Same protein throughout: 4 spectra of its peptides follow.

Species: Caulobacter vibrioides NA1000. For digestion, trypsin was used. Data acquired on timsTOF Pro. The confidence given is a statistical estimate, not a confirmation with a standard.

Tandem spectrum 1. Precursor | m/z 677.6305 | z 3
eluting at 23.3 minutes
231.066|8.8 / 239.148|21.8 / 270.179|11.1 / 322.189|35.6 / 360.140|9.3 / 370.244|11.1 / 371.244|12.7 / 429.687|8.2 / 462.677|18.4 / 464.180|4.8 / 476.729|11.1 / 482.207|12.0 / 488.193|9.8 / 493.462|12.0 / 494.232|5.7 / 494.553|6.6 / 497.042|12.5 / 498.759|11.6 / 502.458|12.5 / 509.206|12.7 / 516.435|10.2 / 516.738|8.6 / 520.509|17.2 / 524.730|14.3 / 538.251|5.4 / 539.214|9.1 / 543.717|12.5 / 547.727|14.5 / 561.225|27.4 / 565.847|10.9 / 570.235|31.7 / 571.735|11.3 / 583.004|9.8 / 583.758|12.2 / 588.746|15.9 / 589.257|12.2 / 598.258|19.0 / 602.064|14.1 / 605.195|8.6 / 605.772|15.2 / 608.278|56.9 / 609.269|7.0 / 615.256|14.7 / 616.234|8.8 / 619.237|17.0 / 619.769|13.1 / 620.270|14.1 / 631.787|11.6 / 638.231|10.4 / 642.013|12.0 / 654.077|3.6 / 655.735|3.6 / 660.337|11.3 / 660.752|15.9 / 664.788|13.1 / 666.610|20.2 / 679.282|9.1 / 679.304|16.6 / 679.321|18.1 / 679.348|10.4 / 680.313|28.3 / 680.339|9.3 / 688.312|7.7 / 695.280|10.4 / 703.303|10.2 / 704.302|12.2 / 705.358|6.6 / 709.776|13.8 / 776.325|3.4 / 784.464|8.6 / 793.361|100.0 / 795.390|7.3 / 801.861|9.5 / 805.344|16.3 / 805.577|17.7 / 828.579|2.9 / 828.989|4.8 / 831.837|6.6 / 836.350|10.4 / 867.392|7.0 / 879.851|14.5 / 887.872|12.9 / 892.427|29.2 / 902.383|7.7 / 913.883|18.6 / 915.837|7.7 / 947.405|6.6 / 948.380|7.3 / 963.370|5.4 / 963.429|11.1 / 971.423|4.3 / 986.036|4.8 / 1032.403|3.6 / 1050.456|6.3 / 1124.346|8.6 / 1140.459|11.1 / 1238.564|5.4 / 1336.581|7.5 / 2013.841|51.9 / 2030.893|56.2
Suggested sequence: QKLGYDC[Carbamidomethyl]NC[Carbamidomethyl]VNANGDFR (99%)
What each peak is: y2 322.189, y4 494.232, y5 608.278, y6 679.321, y7 793.361, y8 892.427, y10 2+ 583.758, y15 2+ 887.872, b3 370.244, b6 705.358, b9 2+ 570.235, b10 2+ 619.769, y7-NH3 776.325, b2-H2O 239.148, b9-H2O 2+ 561.225, b12-H2O 2+ 703.303, precursor 2030.893, NC[Carbamidomethyl]VN internal 488.193, b10 2+ 13C 620.270

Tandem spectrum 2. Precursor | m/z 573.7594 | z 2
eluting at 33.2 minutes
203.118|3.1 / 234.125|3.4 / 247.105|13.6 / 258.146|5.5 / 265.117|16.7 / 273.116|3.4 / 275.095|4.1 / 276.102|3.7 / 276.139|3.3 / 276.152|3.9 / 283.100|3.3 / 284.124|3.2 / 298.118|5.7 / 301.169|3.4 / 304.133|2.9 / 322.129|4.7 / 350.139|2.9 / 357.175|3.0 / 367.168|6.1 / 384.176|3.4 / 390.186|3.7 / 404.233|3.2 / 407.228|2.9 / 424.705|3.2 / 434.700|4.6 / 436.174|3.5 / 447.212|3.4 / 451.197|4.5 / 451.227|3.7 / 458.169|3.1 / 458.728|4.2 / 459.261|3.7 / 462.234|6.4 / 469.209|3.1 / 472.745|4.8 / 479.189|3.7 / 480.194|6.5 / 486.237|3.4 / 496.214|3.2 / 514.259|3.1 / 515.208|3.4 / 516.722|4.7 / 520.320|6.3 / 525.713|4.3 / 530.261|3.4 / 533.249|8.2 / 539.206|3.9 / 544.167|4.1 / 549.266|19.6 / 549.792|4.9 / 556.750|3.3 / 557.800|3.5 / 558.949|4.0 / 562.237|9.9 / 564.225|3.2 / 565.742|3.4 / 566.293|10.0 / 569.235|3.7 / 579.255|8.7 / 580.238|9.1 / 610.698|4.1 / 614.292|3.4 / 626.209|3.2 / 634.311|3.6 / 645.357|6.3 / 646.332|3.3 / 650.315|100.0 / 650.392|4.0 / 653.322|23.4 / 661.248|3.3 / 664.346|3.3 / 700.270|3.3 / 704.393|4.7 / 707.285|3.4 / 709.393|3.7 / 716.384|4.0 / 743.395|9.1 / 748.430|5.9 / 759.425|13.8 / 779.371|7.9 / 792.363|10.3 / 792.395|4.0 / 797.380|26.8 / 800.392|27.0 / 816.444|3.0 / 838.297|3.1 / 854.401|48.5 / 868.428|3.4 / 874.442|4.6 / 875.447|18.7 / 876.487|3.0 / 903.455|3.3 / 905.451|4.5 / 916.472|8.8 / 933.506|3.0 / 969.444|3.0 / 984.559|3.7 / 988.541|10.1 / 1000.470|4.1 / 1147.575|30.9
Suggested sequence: EYGFTSWEK (99%)
What each peak is: y2 276.152, y3 462.234, y4 549.266, y5 650.315, y6 797.380, y7 854.401, b3 350.139, y2-H2O 258.146, y6-H2O 779.371, y6-H2O 2+ 390.186, b4-H2O 479.189, b5-H2O 580.238, a2 265.117, YGFT internal 469.209
Apparently also in the isolation window: VDGQDLLIM[Oxidation]K (2+, m/z 574.31): b5 515.208, y6 748.430, y7 876.487, y8 933.506

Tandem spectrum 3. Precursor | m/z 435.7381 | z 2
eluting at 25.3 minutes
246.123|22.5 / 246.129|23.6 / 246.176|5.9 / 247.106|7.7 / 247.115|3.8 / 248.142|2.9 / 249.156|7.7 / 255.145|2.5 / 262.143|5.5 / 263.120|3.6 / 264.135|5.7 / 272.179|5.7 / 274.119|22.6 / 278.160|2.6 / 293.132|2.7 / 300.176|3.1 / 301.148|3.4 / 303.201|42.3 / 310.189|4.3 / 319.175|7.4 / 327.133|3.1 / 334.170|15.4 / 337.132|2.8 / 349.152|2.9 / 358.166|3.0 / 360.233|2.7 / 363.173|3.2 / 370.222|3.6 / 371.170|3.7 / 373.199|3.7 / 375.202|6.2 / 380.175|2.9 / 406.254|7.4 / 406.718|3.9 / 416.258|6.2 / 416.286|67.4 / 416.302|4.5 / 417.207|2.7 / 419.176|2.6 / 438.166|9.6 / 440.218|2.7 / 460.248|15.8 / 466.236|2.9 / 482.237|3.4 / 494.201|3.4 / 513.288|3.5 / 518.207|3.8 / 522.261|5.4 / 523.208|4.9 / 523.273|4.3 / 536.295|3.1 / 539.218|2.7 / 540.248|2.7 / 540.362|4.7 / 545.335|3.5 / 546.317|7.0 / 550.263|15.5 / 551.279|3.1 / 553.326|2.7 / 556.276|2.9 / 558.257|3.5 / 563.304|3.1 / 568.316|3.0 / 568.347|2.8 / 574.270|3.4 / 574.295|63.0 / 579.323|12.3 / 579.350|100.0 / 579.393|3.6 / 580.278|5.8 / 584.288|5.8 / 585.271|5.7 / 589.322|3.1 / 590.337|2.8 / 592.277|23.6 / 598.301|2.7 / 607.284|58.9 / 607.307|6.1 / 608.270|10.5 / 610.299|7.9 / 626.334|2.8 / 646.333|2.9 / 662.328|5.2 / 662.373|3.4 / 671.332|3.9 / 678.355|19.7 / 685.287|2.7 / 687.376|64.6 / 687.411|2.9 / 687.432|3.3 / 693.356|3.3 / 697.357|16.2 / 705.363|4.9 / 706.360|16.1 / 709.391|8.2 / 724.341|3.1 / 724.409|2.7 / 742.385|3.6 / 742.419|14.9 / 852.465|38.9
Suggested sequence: QYYLGVK (99%)
What each peak is: y3 303.201, y4 416.286, y5 579.350, y6 742.419, b2-H2O 274.119, b3-NH3 438.166, b4-H2O 550.263, b5-H2O 607.284, b5-NH3 608.270, b6-H2O 706.360, a2 264.135, YYL internal 440.218

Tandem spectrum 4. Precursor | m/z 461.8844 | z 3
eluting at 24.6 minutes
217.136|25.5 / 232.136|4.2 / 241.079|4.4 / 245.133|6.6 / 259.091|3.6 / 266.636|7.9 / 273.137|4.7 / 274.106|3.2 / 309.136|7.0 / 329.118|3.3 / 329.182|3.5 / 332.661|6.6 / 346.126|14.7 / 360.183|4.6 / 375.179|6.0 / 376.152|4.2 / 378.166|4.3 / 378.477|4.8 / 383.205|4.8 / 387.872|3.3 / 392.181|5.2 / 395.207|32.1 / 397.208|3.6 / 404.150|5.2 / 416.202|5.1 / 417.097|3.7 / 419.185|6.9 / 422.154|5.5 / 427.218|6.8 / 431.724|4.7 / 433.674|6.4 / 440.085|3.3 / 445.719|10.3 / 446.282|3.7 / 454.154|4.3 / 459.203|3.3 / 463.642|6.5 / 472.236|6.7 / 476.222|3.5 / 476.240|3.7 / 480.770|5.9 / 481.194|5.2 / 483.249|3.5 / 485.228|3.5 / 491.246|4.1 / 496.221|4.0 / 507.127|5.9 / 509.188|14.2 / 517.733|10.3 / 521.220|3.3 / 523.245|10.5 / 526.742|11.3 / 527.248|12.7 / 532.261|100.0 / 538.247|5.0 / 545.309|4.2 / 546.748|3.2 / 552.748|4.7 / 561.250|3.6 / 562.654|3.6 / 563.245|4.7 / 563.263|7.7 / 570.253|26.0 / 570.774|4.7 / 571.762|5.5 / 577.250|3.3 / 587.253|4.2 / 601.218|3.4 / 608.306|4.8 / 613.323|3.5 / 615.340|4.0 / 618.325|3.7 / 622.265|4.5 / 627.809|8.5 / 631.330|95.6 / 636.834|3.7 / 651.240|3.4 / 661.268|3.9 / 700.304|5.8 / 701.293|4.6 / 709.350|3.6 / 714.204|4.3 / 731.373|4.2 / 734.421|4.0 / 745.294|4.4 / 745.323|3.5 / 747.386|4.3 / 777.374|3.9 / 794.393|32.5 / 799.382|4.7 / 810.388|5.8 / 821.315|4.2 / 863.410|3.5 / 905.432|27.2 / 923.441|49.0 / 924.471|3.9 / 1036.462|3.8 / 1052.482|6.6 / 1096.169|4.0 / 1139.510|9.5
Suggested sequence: MISEEYVHYGR (99%)
What each peak is: y3 395.207, y4 532.261, y4 2+ 266.636, y5 631.330, y6 794.393, y7 923.441, y8 1052.482, y8 2+ 526.742, y9 1139.510, y9 2+ 570.253, b2 245.133, y6-NH3 777.374, y7-H2O 905.432, y8-H2O 2+ 517.733, y9-H2O 2+ 561.250, a2 217.136, EE-H2O internal 241.079, EE internal 259.091, SEE internal 346.126, EYV internal 392.181, EEY internal 422.154, SEEY internal 509.188, EEYV internal 521.220, YVHY internal 563.263, y8 2+ 13C 527.248

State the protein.
TonB-dependent receptor (CCNA_00451, A0A0H3C3S0).

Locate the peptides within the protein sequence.
EYGFTSWEK (538-546), QKLGYDCNCVNANGDFR (609-625), MISEEYVHYGR (993-1003), QYYLGVK (1004-1010).

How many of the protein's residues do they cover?
The covered part amounts to 44 of 1013 residues (4%).